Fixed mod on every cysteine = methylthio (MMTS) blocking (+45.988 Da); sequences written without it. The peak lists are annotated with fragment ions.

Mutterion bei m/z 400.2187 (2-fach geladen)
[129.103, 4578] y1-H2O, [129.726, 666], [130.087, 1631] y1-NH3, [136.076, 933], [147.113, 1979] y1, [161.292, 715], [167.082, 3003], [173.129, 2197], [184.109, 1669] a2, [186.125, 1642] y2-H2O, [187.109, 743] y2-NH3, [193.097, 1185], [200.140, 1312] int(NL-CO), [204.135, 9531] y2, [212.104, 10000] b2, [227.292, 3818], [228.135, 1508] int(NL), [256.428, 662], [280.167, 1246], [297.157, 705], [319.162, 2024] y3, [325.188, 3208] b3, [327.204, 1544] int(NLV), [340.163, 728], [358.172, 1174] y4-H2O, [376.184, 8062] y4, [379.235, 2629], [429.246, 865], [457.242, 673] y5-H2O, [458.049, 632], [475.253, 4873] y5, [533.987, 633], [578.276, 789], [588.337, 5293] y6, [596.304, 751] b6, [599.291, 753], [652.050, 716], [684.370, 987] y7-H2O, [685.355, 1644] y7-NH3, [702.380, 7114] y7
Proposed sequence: PNLVGDGK (confident, 99%)
Share of listed intensity explained: 76%
Cleavages seen: 7 of 7
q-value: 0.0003
Precursor neutral mass: 798.423 Da

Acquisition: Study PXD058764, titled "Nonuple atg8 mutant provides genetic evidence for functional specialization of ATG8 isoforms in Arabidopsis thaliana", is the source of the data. The sample material stems from Arabidopsis thaliana. The sample: strain: Col-0; material: seedlings, 7-day-old; extract: streptavidin pull-down of biotinylated proteins, on-bead trypsin digest. Enzyme used for proteolysis: trypsin. MS instrument: Orbitrap Exploris 480 | fragmentation: HCD.